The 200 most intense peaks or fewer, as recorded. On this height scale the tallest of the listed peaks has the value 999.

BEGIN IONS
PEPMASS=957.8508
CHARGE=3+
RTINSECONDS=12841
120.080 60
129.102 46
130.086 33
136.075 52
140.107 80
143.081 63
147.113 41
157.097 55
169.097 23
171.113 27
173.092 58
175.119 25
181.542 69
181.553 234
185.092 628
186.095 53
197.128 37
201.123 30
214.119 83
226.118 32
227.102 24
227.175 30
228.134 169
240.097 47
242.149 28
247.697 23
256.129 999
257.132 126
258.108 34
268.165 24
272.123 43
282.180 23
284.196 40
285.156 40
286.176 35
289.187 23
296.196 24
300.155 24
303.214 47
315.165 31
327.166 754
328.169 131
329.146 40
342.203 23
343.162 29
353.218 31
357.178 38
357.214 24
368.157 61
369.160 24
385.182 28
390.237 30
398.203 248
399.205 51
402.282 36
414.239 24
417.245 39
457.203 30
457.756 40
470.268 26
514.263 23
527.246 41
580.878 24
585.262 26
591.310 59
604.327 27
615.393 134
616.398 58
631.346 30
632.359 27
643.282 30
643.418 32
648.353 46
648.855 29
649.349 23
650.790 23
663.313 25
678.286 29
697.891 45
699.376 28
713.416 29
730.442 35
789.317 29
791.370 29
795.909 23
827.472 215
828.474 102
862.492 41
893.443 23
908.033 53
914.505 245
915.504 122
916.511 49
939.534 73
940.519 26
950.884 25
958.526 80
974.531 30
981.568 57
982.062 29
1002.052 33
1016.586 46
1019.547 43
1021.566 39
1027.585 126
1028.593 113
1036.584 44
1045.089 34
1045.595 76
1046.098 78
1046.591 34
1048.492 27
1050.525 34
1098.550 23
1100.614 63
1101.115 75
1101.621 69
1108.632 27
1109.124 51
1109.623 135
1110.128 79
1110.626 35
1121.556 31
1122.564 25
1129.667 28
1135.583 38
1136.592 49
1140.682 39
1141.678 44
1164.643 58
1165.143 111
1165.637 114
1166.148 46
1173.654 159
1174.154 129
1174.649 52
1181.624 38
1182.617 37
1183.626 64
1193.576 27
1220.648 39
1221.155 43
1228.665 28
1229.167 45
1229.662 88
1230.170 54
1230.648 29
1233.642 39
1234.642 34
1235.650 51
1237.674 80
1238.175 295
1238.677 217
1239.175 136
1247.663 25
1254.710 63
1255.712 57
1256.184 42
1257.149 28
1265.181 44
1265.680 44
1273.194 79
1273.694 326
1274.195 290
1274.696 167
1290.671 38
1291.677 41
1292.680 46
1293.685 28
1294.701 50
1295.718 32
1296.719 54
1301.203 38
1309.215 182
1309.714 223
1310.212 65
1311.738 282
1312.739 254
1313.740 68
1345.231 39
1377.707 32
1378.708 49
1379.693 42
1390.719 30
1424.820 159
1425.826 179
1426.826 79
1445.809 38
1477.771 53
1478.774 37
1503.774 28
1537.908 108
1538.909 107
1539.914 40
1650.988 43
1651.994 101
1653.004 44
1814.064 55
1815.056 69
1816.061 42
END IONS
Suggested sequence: (+42.01)-AAAAAEQQQFYLLLGNLLSPDNVVRK
Probability: 99%
Modified residues: acetylation on the N-terminus | Theoretical neutral mass: 2870.5290 Da | Mass error: +0.5 ppm | Share of listed intensity explained: 56% | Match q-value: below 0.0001 | Protein: Importin-5 (IPO5, O00410) | Protein's organism: Homo sapiens | Precursor neutral mass: 2870.531 Da | Order not fixed by the main ion series: A1-A2, Q9-F10, P20-D21, N22-V23
Peak assignments:
  120.080 Imm-F
  129.102 y1-H2O
  130.086 y1-NH3
  136.075 Imm-Y
  143.081 internal AA
  147.113 y1
  157.097 a2
  171.113 internal LG
  185.092 b2
  186.095 b2 13C
  201.123 internal LS
  214.119 internal NV
  227.175 internal LL
  228.134 a3
  240.097 internal EQ-H2O
  256.129 b3
  257.132 b3 13C
  258.108 internal EQ
  272.123 internal AAE
  284.196 internal LLG
  285.156 internal LGN
  303.214 y2
  327.166 b4
  328.169 b4 13C
  329.146 internal AEQ
  343.162 internal AAAE
  385.182 internal QQQ
  390.237 internal YLL
  398.203 b5
  399.205 b5 13C
  402.282 y3
  414.239 y7^2+
  457.203 internal AEQQ
  457.756 y8^2+
  527.246 b6
  615.393 y5
  616.398 y5 13C
  827.472 y7
  828.474 y7 13C
  914.505 y8
  915.504 y8 13C
  916.511 y8 13C2
  1027.585 y9
  1028.593 y9 13C
  1036.584 y18-NH3^2+
  1045.089 y18^2+
  1045.595 y18^2+ 13C
  1046.098 y18^2+ 13C2
  1046.591 y18^2+ 13C3
  1100.614 y19-NH3^2+
  1101.115 y19-NH3^2+ 13C
  1101.621 y19-NH3^2+ 13C2
  1109.124 y19^2+
  1140.682 y10
  1141.678 y10 13C
  1164.643 y20-NH3^2+
  1165.143 y20-NH3^2+ 13C
  1165.637 y20-NH3^2+ 13C2
  1166.148 y20-NH3^2+ 13C3
  1228.665 y21-H2O^2+
  1229.167 y21-H2O^2+ 13C
  1229.662 y21-H2O^2+ 13C2
  1230.170 y21-H2O^2+ 13C3
  1237.674 y21^2+
  1254.710 y11
  1255.712 y11 13C
  1273.194 y22^2+
  1294.701 y12-NH3
  1311.738 y12
  1312.739 y12 13C
  1313.740 y12 13C2
  1424.820 y13
  1425.826 y13 13C
  1426.826 y13 13C2
  1537.908 y14
  1538.909 y14 13C
  1539.914 y14 13C2
  1650.988 y15
  1814.064 y16
  1815.056 y16 13C
  1816.061 y16 13C2

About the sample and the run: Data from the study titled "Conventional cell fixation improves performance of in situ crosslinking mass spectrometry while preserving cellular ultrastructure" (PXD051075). Organisms in this study: Escherichia coli and Homo sapiens. The sample: strain: A549; material: cells; treatment: no fixation; dose: 1 mM labeling reagent; time: 30 min labeling; medium: Ham's F-12K with 10% FBS. Protein digestion was performed with trypsin. The instrument was Orbitrap Eclipse, and the fragmentation method was HCD.